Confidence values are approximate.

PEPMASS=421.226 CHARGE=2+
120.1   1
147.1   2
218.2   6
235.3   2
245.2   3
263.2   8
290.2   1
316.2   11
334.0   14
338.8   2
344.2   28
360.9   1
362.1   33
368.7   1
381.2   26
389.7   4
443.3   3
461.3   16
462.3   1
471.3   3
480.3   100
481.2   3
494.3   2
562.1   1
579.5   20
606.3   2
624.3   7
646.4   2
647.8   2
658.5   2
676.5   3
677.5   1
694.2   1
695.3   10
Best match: FS[+27.9949]VVYAK
How sure: weak, 55%
Alternative assignments: [+27.9949]-FSVVYAK, very weak, 30%
Positional isomers that this scan does not fully resolve.
Protein: Alpha-2-HS-glycoprotein (AHSG, P02765)
Taxon: Homo sapiens
Assignments (best match): 147.1 is y1 | 218.2 is y2 | 245.2 is b2-H2O | 263.2 is b2 | 344.2 is b3-H2O | 362.1 is b3 | 381.2 is y3 | 443.3 is b4-H2O | 461.3 is b4 | 480.3 is y4 | 481.2 is y4 13C | 579.5 is y5 | 606.3 is b5-H2O | 624.3 is b5 | 676.5 is y6-H2O | 677.5 is y6-H2O 13C | 695.3 is b6

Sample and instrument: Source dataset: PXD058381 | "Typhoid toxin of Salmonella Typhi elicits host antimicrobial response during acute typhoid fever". Sample: Homo sapiens. Plasma immunodepleted of 14 abundant proteins (MARS-14), acetone precipitated, S-Trap trypsin digestion; nanoLC (125 min gradient, C18) on Orbitrap Elite, label-free quantification with MaxQuant. Enzyme used for proteolysis: trypsin. MS instrument: LTQ Orbitrap Elite | fragmentation: CID. Expect fragment mass errors of up to 0.5 m/z.